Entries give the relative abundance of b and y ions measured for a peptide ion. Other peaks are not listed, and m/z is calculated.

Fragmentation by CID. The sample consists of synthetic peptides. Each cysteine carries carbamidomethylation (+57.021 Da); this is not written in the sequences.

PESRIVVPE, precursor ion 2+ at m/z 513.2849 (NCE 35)
227.1026 : 0.020 "b2";
245.1132 : 0.710 "y2";
341.6978 : 0.020 "b6²⁺";
344.1816 : 0.090 "y3";
391.2320 : 0.040 "b7²⁺";
439.7584 : 0.110 "b8²⁺";
682.3882 : 0.110 "b6";
781.4567 : 1.000 "b7";
799.4672 : 0.030 "y7"

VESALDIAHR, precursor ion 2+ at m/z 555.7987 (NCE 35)
175.1190 : 0.060 "y1";
229.1183 : 0.200 "b2";
312.1779 : 0.140 "y2";
316.1503 : 0.080 "b3";
362.7086 : 0.050 "y6²⁺";
383.2150 : 0.340 "y3";
387.1874 : 0.090 "b4";
398.2272 : 0.050 "y7²⁺";
441.7432 : 1.000 "y8²⁺";
468.7429 : 0.010 "b9²⁺";
496.2990 : 0.370 "y4";
500.2715 : 0.090 "b5";
506.2645 : 0.260 "y9²⁺";
611.3260 : 0.610 "y5";
615.2985 : 0.150 "b6";
724.4100 : 0.390 "y6";
728.3825 : 0.050 "b7";
795.4471 : 0.200 "y7";
799.4196 : 0.040 "b8";
882.4792 : 0.790 "y8";
936.4785 : 0.120 "b9";
1011.5218 : 0.020 "y9"

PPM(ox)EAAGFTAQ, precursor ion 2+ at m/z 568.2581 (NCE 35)
218.1135 : 0.110 "y2";
319.1612 : 0.330 "y3";
466.2296 : 0.060 "y4";
471.1908 : 0.020 "b4";
523.2511 : 0.390 "y5";
542.2279 : 0.160 "b5";
594.2882 : 0.140 "y6";
613.2650 : 0.470 "b6";
665.3253 : 0.020 "y7";
670.2865 : 0.060 "b7";
817.3549 : 0.850 "b8";
918.4026 : 0.320 "b9";
989.4397 : 1.000 "b10"

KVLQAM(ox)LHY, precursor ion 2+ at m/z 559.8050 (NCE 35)
228.1707 : 0.040 "b2";
319.1401 : 0.090 "y2";
341.2547 : 0.070 "b3";
389.6812 : 0.030 "y6²⁺";
432.2242 : 0.040 "y3";
446.2233 : 0.160 "y7²⁺";
469.3133 : 1.000 "b4";
495.7575 : 0.020 "y8²⁺";
540.3504 : 0.030 "b5";
579.2595 : 0.060 "y4";
650.2966 : 0.150 "y5";
687.3858 : 0.040 "b6";
778.3552 : 0.110 "y6";
800.4698 : 0.180 "b7";
891.4393 : 0.460 "y7";
937.5288 : 0.040 "b8";
990.5077 : 0.250 "y8"

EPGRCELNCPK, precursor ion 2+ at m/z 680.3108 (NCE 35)
244.1656 : 0.032 "y2";
404.1962 : 0.021 "y3";
518.2391 : 0.021 "y4";
567.2631 : 0.053 "y9²⁺";
600.2559 : 0.021 "b5";
607.2581 : 0.043 "b10²⁺";
615.7896 : 1.000 "y10²⁺";
631.3232 : 0.043 "y5";
842.3825 : 0.011 "b7";
920.3964 : 0.021 "y7";
956.4254 : 0.021 "b8";
1116.4561 : 0.053 "b9"

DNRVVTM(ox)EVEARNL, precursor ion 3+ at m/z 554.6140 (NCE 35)
246.1448 : 0.040 "y2";
292.6612 : 0.020 "b5²⁺";
301.6665 : 0.010 "y5²⁺";
343.1850 : 0.010 "b6²⁺";
351.2007 : 0.050 "y6²⁺";
386.1783 : 0.010 "b3";
402.2459 : 0.070 "y3";
416.7027 : 0.060 "b7²⁺";
473.2831 : 0.250 "y4";
481.2240 : 0.360 "b8²⁺";
485.2467 : 0.030 "b4";
489.2397 : 0.280 "y8²⁺";
530.7582 : 1.000 "b9²⁺";
539.7635 : 0.160 "y9²⁺";
584.3151 : 0.150 "b5";
589.2977 : 0.020 "y10²⁺";
595.2795 : 0.220 "b10²⁺";
602.3256 : 0.760 "y5";
630.7981 : 0.070 "b11²⁺";
638.8319 : 0.010 "y11²⁺";
685.3628 : 0.060 "b6";
701.3940 : 0.090 "y6";
708.8486 : 0.310 "b12²⁺";
716.8824 : 0.020 "y12²⁺";
765.8701 : 0.460 "b13²⁺";
830.4366 : 0.050 "y7";
832.3982 : 0.040 "b7";
961.4407 : 0.090 "b8";
977.4720 : 0.020 "y8";
1060.5092 : 0.020 "b9"

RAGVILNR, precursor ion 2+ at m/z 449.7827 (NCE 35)
175.1190 : 0.760 "y1";
192.6213 : 0.010 "b4²⁺";
228.1455 : 0.130 "b2";
258.1686 : 0.030 "y4²⁺";
285.1670 : 0.060 "b3";
289.1619 : 0.090 "y2";
305.7054 : 0.020 "b6²⁺";
307.7029 : 0.090 "y5²⁺";
336.2136 : 0.030 "y6²⁺";
362.7269 : 0.030 "b7²⁺";
371.7321 : 0.030 "y7²⁺";
384.2354 : 0.340 "b4";
402.2459 : 0.190 "y3";
497.3195 : 0.930 "b5";
515.3300 : 0.290 "y4";
610.4035 : 0.810 "b6";
614.3984 : 0.100 "y5";
671.4199 : 0.570 "y6";
724.4464 : 0.870 "b7";
742.4570 : 1.000 "y7"

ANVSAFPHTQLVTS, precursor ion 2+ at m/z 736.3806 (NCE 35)
207.0975 : 0.020 "y2";
285.1557 : 0.060 "b3";
306.1660 : 0.030 "y3";
372.1878 : 0.030 "b4";
412.7061 : 0.010 "b8²⁺";
419.2500 : 0.030 "y4";
441.7376 : 0.010 "y8²⁺";
443.2249 : 0.090 "b5";
515.2719 : 0.020 "y9²⁺";
527.2593 : 0.050 "b10²⁺";
547.3086 : 0.020 "y5";
550.7904 : 0.060 "y10²⁺";
583.8013 : 0.240 "b11²⁺";
590.2933 : 0.210 "b6";
594.3064 : 0.030 "y11²⁺";
633.3355 : 0.810 "b12²⁺";
643.8406 : 0.140 "y12²⁺";
648.3563 : 0.090 "y6";
683.8593 : 1.000 "b13²⁺";
687.3461 : 0.030 "b7";
785.4152 : 0.050 "y7";
824.4050 : 0.040 "b8";
882.4680 : 0.590 "y8";
925.4526 : 0.030 "b9";
1029.5364 : 0.560 "y9";
1053.5112 : 0.170 "b10";
1100.5735 : 0.110 "y10";
1166.5953 : 0.200 "b11";
1187.6055 : 0.250 "y11";
1265.6637 : 0.600 "b12";
1286.6740 : 0.030 "y12"

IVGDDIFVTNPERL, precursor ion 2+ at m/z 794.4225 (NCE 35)
270.1812 : 0.038 "b3";
288.2030 : 0.038 "y2";
385.2082 : 0.038 "b4";
414.7323 : 0.050 "y7²⁺";
417.2456 : 0.050 "y3";
488.2665 : 0.038 "y8²⁺";
500.2351 : 0.088 "b5";
514.2984 : 0.737 "y4";
544.8086 : 0.012 "y9²⁺";
602.3220 : 0.062 "y10²⁺";
613.3192 : 0.262 "b6";
628.3413 : 0.438 "y5";
659.8355 : 0.088 "y11²⁺";
688.3463 : 0.175 "y12²⁺";
728.8752 : 0.438 "b13²⁺";
729.3890 : 1.000 "y6";
737.8804 : 0.262 "y13²⁺";
760.3876 : 0.262 "b7";
828.4574 : 0.375 "y7";
859.4560 : 0.325 "b8";
960.5037 : 0.125 "b9";
975.5258 : 0.700 "y8";
1074.5466 : 0.288 "b10";
1088.6099 : 0.150 "y9";
1171.5994 : 0.025 "b11";
1203.6368 : 0.075 "y10";
1300.6420 : 0.025 "b12";
1318.6637 : 0.025 "y11";
1375.6852 : 0.312 "y12"

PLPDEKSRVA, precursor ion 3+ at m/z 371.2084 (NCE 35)
211.1441 : 0.240 "b2";
280.6794 : 0.030 "y5²⁺";
345.2245 : 1.000 "y3";
423.2238 : 0.420 "b4";
432.2565 : 0.070 "y4";
451.2405 : 0.860 "y8²⁺";
507.7826 : 0.080 "y9²⁺";
552.2664 : 0.010 "b5";
689.3940 : 0.010 "y6"

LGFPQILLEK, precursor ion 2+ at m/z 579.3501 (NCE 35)
276.1554 : 0.020 "y2";
318.1812 : 0.120 "b3";
389.2395 : 0.050 "y3";
420.7631 : 0.460 "y7²⁺";
494.2973 : 0.580 "y8²⁺";
502.3235 : 0.060 "y4";
543.2925 : 0.020 "b5";
615.4076 : 0.040 "y5";
656.3766 : 0.050 "b6";
743.4662 : 0.030 "y6";
769.4607 : 0.050 "b7";
840.5189 : 1.000 "y7";
882.5447 : 0.040 "b8";
987.5873 : 0.050 "y8";
1011.5873 : 0.040 "b9";
1044.6088 : 0.070 "y9"

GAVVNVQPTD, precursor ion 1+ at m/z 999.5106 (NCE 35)
327.2027 : 0.029 "b4";
332.1452 : 0.087 "y3";
441.2456 : 0.130 "b5";
460.2038 : 0.377 "y4";
540.3140 : 0.406 "b6";
559.2722 : 0.043 "y5";
668.3726 : 1.000 "b7";
673.3151 : 0.145 "y6";
765.4254 : 0.058 "b8";
772.3835 : 0.246 "y7";
866.4730 : 0.406 "b9";
871.4520 : 0.043 "y8";
942.4891 : 0.014 "y9"

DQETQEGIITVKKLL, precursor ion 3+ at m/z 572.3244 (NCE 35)
244.0928 : 0.179 "b2";
245.1860 : 0.024 "y2";
351.2496 : 0.024 "y6²⁺";
373.2809 : 0.060 "y3";
407.7917 : 0.048 "y7²⁺";
464.3337 : 0.024 "y8²⁺";
474.1831 : 0.024 "b4";
492.8444 : 0.119 "y9²⁺";
501.3759 : 0.048 "y4";
557.3657 : 0.155 "y10²⁺";
600.4443 : 0.036 "y5";
621.3950 : 0.179 "y11²⁺";
671.9188 : 0.440 "y12²⁺";
701.4920 : 0.071 "y6";
731.2842 : 0.024 "b6";
735.8936 : 0.048 "b13²⁺";
736.4401 : 1.000 "y13²⁺";
792.4356 : 0.155 "b14²⁺";
800.4694 : 0.012 "y14²⁺";
814.5760 : 0.024 "y7";
901.3898 : 0.024 "b8"

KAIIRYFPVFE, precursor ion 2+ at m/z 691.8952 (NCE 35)
295.1288 : 0.370 "y2";
313.2234 : 0.010 "b3";
426.3075 : 0.020 "b4";
446.7738 : 0.020 "b7²⁺";
491.2500 : 0.410 "y4";
495.3002 : 0.080 "b8²⁺";
544.8344 : 0.610 "b9²⁺";
582.4086 : 0.060 "b5";
618.3686 : 1.000 "b10²⁺";
627.8477 : 0.040 "y10²⁺";
638.3184 : 0.060 "y5";
745.4719 : 0.080 "b6";
801.3818 : 0.010 "y6";
892.5403 : 0.840 "b7";
957.4828 : 0.080 "y7";
989.5931 : 0.020 "b8";
1070.5669 : 0.090 "y8";
1088.6615 : 0.570 "b9";
1183.6510 : 0.110 "y9";
1235.7300 : 0.040 "b10";
1254.6881 : 0.170 "y10"